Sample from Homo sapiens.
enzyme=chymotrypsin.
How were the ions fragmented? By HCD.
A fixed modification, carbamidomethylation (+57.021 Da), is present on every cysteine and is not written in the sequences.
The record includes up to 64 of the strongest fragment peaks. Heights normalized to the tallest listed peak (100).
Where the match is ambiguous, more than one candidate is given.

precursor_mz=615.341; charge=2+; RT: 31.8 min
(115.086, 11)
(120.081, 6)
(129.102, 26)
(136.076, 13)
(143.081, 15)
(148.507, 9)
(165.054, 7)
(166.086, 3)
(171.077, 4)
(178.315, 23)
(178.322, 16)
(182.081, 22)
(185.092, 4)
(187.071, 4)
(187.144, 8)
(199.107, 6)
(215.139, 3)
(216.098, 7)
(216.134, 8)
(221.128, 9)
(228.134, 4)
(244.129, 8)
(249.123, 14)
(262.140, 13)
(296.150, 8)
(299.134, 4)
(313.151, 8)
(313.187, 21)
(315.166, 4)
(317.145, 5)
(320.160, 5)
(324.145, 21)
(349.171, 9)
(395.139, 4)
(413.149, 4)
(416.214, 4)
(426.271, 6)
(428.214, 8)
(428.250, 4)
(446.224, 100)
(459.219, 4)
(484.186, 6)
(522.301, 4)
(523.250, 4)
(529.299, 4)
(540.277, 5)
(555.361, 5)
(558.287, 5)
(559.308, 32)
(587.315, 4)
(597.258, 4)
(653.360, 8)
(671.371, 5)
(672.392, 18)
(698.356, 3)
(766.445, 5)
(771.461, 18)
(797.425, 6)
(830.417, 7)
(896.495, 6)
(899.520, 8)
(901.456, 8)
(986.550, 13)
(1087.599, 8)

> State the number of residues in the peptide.
It has 12 residues.

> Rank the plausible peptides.
#1 AATSQVLLPSKD 99%

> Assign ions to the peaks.
115.086: a2, 143.081: b2, 185.092: internal PS, 216.098: internal SQ, 216.134: a3, 228.134: internal QV, 244.129: b3, 262.140: y2, 299.134: internal TSQ-H2O, 313.151: b4-H2O, 313.187: internal PSK, 315.166: internal SQV, 317.145: internal TSQ, 349.171: y3, 416.214: internal TSQV, 426.271: internal LPSK, 428.214: y4-H2O, 428.250: internal SQVL, 446.224: y4, 459.219: b5, 540.277: b6-H2O, 558.287: b6, 559.308: y5, 653.360: b7-H2O, 671.371: b7, 672.392: y6, 766.445: b8-H2O, 771.461: y7, 899.520: y8, 986.550: y9, 1087.599: y10

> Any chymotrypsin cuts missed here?
Missed cleavage count: 1; located after L7.

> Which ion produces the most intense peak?
The annotation at m/z 446.224 is y4, which stands for the last 4 residues (PSKD), charge 1+.

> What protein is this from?
Immunoglobulin heavy constant mu (IGHM, P01871), residues 66 to 77 (shared; other genes: 1).